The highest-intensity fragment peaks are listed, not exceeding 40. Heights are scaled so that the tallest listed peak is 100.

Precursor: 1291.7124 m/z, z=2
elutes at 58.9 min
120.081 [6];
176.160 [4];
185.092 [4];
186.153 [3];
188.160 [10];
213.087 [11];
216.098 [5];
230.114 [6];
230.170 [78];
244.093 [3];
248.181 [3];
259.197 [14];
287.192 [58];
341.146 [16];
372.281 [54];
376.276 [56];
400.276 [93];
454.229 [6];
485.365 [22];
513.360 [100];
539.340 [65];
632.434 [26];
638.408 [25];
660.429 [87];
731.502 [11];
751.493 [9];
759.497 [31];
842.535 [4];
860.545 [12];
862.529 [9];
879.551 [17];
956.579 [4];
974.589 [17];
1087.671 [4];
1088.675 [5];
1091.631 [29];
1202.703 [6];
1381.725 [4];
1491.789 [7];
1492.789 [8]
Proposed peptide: [TMT6plex]-GLLFVTNIDSSDPDQLVYK[TMT6plex]
Confidence: 99%
Other possibilities: -
Modified residues: a TMT 6/10/11-plex tag on the N-terminus and a TMT 6/10/11-plex tag on K19
Calculated mass: 2581.4045 Da
Error: +2.2 ppm
Backbone bonds with an ion: 15 of 18
Protein match: Integrin alpha-7 (Itga7, Q61738)
Protein positions: 268-286
Order not fixed by the main ion series: S10-D12, P13-D14
Ion assignments: 376.276 -> y1, 539.340 -> y2, 638.408 -> y3, 751.493 -> y4, 879.551 -> y5, 1091.631 -> y7, 287.192 -> b1, 400.276 -> b2, 513.360 -> b3, 660.429 -> b4, 759.497 -> b5, 860.545 -> b6, 974.589 -> b7, 1087.671 -> b8, 1202.703 -> b9, 1491.789 -> b12, 862.529 -> y5-NH3, 842.535 -> b6-H2O, 956.579 -> b7-H2O, 259.197 -> a1, 372.281 -> a2, 485.365 -> a3, 632.434 -> a4, 731.502 -> a5, 185.092 -> int. DP-CO, 213.087 -> int. DP, 216.098 -> int. TN, 244.093 -> int. DQ, 341.146 -> int. PDQ, 454.229 -> int. PDQL, 120.081 -> F immonium, 230.170 -> tag ion, 1088.675 -> b8 iso1, 1492.789 -> b12 iso1

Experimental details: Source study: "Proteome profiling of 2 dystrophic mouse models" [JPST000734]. Material from Mus musculus was analysed. Experimental condition: strain: C57BL/6 background; material: tibialis anterior muscle; health: mixed: healthy and Duchenne muscular dystrophy models; time: 80 weeks of age; multiplexed genotypes: wild type, mdx, mdx52 (3 mice each); fraction: IEF fraction 12. Protease: trypsin. Measured on Q Exactive (HCD).